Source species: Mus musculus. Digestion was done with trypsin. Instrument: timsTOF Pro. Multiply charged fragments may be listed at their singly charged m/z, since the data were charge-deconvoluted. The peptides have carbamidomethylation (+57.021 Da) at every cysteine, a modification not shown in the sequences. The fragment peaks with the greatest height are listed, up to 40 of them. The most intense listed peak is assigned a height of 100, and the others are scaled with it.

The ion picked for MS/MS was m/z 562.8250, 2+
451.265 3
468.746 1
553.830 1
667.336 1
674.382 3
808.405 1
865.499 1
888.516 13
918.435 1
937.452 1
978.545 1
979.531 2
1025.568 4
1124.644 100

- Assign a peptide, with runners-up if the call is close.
  VHK[hydroxyisobutyryl]ISNVNK
Est. probability: 90%

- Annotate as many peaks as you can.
  451.265 -> b3 | 553.830 -> prec-18(2+) | 674.382 -> y6 | 888.516 -> y7 | 978.545 -> b8 | 1025.568 -> y8 | 1124.644 -> prec

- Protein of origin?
  Alpha-actinin-1 (Actn1, Q7TPR4), residues 87 to 95.

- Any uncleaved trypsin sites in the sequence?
  The peptide contains none.